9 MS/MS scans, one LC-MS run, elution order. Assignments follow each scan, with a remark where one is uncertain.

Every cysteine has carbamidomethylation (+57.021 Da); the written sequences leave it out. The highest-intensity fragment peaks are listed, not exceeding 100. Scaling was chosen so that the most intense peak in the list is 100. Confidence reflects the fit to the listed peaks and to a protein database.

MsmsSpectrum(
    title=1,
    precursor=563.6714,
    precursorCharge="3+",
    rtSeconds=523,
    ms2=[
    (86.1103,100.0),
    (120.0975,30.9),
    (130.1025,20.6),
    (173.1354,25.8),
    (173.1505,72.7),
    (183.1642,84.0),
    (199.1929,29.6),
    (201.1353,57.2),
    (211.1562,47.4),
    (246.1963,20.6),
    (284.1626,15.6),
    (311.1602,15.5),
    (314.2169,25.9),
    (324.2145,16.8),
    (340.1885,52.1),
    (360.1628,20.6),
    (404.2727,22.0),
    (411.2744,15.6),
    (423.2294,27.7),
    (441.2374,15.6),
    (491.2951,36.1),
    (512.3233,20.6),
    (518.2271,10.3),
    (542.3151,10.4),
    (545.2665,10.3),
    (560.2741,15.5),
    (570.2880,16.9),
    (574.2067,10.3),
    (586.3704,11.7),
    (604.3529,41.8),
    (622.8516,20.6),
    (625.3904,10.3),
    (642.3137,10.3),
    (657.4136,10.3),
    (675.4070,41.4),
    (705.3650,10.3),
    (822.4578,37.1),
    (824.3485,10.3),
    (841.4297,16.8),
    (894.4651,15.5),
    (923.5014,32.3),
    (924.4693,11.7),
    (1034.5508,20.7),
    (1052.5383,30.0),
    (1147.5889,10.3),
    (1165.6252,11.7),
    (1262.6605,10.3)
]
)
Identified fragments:
314.2169 → b3
542.3151 → b5
675.4070 → y5-H2O
1034.5508 → y8
First choice: LSLDILLIDEILYR - 60%

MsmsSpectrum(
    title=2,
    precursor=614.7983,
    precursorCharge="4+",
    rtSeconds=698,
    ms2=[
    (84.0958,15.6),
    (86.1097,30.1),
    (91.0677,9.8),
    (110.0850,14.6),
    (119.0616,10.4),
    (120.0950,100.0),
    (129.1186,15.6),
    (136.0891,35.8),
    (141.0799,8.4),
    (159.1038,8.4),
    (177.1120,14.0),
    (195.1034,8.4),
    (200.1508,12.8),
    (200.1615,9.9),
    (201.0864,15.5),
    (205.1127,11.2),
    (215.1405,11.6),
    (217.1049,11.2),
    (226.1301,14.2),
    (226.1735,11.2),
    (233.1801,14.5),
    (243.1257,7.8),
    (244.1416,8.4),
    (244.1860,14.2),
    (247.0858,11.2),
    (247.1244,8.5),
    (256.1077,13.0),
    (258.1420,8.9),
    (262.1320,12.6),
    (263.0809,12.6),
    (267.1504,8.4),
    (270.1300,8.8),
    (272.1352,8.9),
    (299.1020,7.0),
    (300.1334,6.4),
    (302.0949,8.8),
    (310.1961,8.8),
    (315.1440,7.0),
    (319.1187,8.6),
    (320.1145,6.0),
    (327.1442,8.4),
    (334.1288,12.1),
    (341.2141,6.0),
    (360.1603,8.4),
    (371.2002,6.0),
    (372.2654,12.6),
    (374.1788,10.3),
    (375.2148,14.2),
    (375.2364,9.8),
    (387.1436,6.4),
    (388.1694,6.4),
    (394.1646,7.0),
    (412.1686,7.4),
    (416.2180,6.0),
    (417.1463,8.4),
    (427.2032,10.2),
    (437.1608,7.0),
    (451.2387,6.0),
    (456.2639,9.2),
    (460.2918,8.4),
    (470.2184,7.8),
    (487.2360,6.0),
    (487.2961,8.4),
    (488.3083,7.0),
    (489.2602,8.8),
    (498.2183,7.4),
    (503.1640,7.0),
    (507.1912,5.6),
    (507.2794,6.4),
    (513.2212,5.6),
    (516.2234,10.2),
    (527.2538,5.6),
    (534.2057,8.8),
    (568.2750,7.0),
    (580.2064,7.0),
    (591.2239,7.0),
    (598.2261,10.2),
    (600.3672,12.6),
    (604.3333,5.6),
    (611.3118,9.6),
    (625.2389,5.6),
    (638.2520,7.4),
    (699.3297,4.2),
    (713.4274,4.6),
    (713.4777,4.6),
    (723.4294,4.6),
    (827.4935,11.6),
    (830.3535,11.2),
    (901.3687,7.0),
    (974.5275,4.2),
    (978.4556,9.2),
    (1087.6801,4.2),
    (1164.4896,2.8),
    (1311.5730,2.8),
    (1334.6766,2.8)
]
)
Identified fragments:
244.1416 → y4 2+
372.2654 → y3
487.2961 → y4
580.2064 → b5-H2O
598.2261 → b5
600.3672 → y5
713.4777 → y6
827.4935 → y7
1087.6801 → y9
First choice: ADM[Oxidation]YTYGFGTDMLFNIIDKPK - 75%; alternatively ADMYTYGFGTDM[Oxidation]LFNIIDKPK - 10%
Positional isomers that this scan does not fully resolve.

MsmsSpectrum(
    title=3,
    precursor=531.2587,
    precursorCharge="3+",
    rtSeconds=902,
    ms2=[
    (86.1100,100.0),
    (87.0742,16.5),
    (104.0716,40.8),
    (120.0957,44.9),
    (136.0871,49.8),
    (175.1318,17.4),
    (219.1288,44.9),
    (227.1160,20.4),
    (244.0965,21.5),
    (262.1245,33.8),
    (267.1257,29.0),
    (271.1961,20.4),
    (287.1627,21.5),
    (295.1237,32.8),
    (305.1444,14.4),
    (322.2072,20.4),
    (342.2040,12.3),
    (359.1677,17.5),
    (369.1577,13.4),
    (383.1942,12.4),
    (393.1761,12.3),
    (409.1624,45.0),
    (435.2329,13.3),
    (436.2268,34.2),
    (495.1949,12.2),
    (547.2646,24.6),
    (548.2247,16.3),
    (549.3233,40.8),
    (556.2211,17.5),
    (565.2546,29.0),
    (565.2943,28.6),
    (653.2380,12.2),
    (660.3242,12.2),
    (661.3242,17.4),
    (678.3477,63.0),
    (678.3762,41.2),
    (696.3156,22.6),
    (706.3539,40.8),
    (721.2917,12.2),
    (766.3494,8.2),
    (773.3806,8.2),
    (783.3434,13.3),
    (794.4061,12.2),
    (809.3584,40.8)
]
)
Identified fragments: nothing assigned
First choice: not identified

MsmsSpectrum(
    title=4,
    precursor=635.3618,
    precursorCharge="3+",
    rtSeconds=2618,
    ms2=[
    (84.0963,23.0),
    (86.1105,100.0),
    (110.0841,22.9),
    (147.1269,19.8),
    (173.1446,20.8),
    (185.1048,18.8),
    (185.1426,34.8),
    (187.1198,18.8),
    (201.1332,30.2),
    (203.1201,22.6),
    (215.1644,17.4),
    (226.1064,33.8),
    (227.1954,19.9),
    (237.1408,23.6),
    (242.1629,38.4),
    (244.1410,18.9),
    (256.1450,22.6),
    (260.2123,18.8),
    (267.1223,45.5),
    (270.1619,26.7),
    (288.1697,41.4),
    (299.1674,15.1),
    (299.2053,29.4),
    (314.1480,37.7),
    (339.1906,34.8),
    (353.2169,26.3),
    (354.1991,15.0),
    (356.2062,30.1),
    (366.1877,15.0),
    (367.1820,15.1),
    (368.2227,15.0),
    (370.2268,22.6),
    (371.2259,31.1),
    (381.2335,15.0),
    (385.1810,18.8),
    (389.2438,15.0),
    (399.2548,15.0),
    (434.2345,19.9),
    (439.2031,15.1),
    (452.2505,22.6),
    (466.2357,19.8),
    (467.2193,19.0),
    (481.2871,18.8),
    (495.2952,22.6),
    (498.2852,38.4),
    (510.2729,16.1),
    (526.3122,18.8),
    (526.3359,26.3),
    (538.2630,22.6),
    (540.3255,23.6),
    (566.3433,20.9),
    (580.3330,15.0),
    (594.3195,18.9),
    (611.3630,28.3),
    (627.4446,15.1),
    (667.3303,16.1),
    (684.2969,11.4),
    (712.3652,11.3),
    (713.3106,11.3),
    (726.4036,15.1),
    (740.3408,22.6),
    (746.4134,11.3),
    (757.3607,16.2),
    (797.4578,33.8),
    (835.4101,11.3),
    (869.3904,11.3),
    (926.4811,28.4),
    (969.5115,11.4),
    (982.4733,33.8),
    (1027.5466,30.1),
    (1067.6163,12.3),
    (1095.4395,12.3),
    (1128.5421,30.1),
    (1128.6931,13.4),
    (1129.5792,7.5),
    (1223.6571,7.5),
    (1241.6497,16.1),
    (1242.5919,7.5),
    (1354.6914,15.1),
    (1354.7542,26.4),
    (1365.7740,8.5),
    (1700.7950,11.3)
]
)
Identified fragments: nothing assigned
First choice: no peptide assigned

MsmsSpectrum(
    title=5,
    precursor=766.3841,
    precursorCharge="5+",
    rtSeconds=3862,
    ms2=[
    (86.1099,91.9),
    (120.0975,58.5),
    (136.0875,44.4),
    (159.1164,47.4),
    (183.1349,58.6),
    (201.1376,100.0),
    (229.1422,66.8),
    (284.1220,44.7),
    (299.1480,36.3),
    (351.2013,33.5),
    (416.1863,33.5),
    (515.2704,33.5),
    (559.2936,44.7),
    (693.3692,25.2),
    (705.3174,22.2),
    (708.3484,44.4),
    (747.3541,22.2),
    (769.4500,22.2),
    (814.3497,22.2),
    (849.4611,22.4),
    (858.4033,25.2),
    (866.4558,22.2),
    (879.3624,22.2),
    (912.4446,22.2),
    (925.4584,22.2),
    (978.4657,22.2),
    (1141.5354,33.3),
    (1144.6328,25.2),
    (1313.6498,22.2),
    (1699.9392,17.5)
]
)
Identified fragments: nothing assigned
First choice: unassigned

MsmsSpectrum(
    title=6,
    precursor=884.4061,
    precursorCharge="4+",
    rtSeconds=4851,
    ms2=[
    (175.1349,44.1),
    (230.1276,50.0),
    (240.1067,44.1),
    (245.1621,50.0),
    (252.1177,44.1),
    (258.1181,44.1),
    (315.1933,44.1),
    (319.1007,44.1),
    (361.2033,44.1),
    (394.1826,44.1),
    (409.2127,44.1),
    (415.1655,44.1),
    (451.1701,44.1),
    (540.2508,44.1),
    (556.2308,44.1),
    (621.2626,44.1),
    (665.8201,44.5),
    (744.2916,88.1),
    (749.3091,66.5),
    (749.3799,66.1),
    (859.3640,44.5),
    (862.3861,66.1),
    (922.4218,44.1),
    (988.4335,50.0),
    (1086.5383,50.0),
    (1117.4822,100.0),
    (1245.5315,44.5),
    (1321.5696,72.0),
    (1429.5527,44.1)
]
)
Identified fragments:
621.2626 → y5
744.2916 → b6
749.3091 → y6
862.3861 → y7
988.4335 → b8
1086.5383 → y9-NH3
1117.4822 → b9
1245.5315 → b10
First choice: DNETFHLMEQLATQGAEANISMQLIQMEGER - 60%

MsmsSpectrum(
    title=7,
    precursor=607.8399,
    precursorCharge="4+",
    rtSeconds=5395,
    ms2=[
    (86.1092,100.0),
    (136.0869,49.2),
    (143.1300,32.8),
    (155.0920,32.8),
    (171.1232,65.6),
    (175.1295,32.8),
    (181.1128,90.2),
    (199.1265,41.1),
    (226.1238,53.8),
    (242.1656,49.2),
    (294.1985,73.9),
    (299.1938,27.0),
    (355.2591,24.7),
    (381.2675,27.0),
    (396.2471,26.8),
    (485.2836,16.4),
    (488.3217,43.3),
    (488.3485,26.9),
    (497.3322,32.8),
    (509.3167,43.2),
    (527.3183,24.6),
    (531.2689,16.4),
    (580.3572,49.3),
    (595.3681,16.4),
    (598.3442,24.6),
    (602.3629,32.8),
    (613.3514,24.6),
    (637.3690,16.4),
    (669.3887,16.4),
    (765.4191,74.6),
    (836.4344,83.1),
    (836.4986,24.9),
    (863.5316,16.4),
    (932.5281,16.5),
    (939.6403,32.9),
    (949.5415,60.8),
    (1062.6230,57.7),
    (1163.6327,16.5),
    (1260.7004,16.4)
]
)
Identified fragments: nothing assigned
First choice: no reliable match

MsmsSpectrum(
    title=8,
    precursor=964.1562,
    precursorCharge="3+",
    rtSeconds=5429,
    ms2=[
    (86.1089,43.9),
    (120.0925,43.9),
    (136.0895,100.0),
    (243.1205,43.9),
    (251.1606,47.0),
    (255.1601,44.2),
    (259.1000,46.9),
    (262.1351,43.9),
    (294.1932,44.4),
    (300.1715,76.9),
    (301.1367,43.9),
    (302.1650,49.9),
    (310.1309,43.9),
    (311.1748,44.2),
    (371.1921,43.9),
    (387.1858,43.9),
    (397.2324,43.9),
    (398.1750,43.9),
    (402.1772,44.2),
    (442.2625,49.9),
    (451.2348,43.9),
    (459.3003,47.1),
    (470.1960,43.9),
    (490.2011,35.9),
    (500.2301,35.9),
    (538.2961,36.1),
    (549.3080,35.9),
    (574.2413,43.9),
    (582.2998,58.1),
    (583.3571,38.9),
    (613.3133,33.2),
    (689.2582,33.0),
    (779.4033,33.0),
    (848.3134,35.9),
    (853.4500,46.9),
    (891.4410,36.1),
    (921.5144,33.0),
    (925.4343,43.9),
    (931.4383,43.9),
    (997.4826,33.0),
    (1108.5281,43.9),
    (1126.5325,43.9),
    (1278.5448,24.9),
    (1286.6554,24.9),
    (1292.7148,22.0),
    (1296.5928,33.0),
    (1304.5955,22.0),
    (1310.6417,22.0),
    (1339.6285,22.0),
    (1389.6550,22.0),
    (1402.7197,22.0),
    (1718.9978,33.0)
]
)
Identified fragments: nothing assigned
First choice: unassigned

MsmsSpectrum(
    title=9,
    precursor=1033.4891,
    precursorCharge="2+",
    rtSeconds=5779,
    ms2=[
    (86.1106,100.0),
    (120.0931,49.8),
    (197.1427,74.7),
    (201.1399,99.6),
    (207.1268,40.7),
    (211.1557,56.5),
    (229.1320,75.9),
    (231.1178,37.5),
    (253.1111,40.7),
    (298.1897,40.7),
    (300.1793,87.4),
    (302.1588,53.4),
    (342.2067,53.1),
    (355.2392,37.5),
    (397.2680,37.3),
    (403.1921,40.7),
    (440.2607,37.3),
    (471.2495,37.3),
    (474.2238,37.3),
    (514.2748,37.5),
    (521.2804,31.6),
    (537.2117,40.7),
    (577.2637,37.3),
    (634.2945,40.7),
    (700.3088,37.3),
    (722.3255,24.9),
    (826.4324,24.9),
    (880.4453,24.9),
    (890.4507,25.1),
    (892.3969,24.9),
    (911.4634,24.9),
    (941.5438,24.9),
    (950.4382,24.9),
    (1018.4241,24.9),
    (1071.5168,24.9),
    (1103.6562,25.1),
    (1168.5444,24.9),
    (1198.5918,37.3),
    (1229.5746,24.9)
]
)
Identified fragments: nothing assigned
First choice: no confident match

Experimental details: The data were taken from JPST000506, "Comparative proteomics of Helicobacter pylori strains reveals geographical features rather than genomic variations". Experimental condition: organism: Helicobacter pylori. The enzyme used for digestion was trypsin.